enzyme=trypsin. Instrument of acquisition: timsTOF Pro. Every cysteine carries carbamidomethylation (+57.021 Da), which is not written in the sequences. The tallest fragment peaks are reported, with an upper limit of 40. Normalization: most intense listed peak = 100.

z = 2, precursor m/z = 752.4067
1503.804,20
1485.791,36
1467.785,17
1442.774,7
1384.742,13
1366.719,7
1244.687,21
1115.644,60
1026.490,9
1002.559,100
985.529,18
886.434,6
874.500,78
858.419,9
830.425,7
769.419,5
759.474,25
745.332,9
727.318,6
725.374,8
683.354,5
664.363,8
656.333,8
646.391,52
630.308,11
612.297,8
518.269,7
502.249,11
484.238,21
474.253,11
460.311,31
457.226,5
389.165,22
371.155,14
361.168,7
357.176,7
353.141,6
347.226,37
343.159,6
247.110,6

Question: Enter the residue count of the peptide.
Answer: Its length is 13 residues.

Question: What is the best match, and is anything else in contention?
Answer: TGTELQDLWISLK (99%)

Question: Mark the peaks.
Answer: 347.226 (y3) | 357.176 (int(LQD)) | 361.168 (a4) | 371.155 (b4-H2O) | 389.165 (b4) | 460.311 (y4) | 474.253 (a5) | 484.238 (b5-H2O) | 502.249 (b5) | 612.297 (b6-H2O) | 630.308 (b6) | 646.391 (y5) | 664.363 (y11-H2O^2) | 727.318 (b7-H2O) | 745.332 (b7) | 759.474 (y6) | 830.425 (a8) | 858.419 (b8) | 874.500 (y7) | 985.529 (y8-NH3) | 1002.559 (y8) | 1026.490 (b9-H2O) | 1115.644 (y9) | 1244.687 (y10) | 1384.742 (y12-H2O) | 1503.804 (p)

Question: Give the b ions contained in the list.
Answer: b4, b5, b6, b7 and b8.